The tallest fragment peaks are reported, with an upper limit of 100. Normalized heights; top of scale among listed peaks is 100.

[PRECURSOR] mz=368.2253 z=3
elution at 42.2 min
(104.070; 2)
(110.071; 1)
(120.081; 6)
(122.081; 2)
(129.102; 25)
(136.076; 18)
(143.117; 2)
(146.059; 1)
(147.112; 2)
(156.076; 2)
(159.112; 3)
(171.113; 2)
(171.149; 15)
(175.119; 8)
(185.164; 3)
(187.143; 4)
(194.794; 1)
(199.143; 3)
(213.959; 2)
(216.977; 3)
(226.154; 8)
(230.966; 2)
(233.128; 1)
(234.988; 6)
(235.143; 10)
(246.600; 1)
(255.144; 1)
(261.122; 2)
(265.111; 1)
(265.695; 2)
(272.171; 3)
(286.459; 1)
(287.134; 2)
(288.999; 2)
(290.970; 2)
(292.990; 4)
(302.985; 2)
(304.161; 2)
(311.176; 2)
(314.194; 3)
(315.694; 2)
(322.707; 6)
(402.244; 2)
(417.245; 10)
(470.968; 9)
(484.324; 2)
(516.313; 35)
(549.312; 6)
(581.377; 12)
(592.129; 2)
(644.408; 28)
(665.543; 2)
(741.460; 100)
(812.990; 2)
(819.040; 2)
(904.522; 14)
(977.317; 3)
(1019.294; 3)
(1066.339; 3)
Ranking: {"VVYPKVIER": "99%"}
Elemental formula: C52H87N13O13; Precursor error: -0.5 ppm; Source protein: Adenylosuccinate lyase (ADSL, P30566); Location: 363-371; Taxon: Homo sapiens; Neutral mass: 1101.654 Da; Order taken from the database: none
Labelled peaks:
136.076  Y immonium
171.149  a2
175.119  y1
199.143  b2
226.154  int(PK)
233.128  int(YP-CO)
261.122  int(YP)
287.134  y2-NH3
304.161  y2
314.194  y5-NH3^2+
322.707  y5^2+
417.245  y3
516.313  y4
644.408  y5
741.460  y6
904.522  y7

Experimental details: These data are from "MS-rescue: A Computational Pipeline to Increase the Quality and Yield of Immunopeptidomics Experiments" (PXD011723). Species: Homo sapiens. Protease digestion: not performed. MS used: Orbitrap Fusion Lumos.